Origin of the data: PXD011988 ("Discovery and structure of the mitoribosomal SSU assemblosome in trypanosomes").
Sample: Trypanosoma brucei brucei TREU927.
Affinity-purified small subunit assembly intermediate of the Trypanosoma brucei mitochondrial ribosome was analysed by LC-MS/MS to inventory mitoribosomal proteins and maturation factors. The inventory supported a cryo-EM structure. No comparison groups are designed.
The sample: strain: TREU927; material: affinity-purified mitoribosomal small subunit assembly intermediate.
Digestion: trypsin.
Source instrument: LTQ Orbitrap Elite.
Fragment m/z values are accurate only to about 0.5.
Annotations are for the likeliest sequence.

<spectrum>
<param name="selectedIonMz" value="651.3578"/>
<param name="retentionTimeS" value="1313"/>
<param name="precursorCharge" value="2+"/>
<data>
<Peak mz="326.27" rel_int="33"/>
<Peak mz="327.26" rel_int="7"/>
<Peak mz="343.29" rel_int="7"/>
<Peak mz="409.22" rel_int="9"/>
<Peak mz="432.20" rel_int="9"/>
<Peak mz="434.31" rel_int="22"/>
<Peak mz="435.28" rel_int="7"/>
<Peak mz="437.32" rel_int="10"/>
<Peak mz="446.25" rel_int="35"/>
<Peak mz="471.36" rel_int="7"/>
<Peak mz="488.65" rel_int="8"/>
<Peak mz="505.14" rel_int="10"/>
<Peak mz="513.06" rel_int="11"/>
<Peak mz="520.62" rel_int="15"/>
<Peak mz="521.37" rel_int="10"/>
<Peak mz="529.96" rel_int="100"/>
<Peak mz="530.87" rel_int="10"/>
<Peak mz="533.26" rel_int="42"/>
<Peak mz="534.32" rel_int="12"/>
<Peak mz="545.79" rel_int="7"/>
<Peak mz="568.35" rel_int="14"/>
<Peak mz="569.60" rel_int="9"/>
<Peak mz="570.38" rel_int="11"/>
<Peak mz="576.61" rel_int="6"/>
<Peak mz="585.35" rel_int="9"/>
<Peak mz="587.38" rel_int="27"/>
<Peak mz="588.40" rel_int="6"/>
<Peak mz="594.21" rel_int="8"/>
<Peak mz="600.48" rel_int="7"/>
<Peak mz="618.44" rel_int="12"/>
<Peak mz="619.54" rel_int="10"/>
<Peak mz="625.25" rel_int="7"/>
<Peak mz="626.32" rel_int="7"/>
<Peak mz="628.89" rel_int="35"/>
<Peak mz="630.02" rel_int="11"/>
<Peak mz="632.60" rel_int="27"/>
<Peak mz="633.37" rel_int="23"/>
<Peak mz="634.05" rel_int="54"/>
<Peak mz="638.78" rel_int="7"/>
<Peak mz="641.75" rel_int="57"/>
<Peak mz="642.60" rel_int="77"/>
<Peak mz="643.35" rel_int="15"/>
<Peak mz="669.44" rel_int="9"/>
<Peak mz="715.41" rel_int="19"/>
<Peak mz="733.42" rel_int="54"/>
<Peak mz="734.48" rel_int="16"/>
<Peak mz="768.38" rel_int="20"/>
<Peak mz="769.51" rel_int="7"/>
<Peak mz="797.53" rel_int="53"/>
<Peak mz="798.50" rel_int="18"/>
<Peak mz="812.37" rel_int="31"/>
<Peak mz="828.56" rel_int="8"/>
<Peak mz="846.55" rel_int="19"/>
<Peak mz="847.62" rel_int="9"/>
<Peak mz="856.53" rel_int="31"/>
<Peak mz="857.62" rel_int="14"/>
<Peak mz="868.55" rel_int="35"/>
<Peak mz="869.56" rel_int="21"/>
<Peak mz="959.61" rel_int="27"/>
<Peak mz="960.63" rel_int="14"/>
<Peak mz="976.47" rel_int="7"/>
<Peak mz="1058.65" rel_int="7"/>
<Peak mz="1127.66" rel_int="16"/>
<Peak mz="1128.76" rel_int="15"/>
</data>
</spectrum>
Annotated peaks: 326.27 [y3-17], 343.29 [y3], 434.31 [b3], 435.28 [b3 M+1], 513.06 [y9(2+)], 585.35 [b5-17], 587.38 [y5], 588.40 [y5 M+1], 642.60 [precursor-18(2+)], 715.41 [b6], 797.53 [y7], 798.50 [y7 M+1], 812.37 [b7], 868.55 [y8], 869.56 [y8 M+1], 959.61 [b8], 960.63 [b8 M+1], 1127.66 [b10]
Candidate: YNRAPLPFPAR
Confidence: very high, 99%
Mods: none
Calculated monoisotopic mass: 1300.7040 Da
Precursor error: -2.3 ppm
Intensity explained: 35%
Cleavages seen: 7 of 10
Stretches of unproven order: Y1-N2, P5-L6, P9-A10